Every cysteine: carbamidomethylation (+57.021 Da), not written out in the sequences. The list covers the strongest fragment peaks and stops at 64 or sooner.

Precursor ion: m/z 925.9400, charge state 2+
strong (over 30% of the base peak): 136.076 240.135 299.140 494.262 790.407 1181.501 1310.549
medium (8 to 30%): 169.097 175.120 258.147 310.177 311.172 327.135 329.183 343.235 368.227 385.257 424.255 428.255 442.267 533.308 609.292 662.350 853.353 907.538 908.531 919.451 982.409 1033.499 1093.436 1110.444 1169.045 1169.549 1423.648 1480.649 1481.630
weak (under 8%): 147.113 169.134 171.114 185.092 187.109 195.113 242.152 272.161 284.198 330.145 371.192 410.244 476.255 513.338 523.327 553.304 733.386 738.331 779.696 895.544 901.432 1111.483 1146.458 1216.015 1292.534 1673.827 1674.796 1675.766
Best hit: VSALGLEAQEDEDPSYK, probability 0.99
Mods: none
Formula: C79H123N19O32
Precursor mass error: +3.9 ppm
Stretches of unproven order: V1-S2, A8-Q9, P14-S15
Peak assignments:
147.113: y1
310.177: y2
494.262: y4
609.292: y5
738.331: y6
853.353: y7
982.409: y8
1181.501: y10
1310.549: y11
1423.648: y12
1480.649: y13
187.109: b2
258.147: b3
428.255: b5
476.255: y4-H2O
1093.436: y9-NH3
1292.534: y11-H2O
169.097: b2-H2O
240.135: b3-H2O
410.244: b5-H2O
523.327: b6-H2O
171.114: internal-LG
185.092: internal-PS
242.152: internal-ALG
272.161: internal-SAL
284.198: internal-LGL
329.183: internal-SALG
371.192: internal-GLEA
136.076: Y immonium

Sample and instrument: The sample analysed here came from Homo sapiens. Fragmentation was carried out by HCD.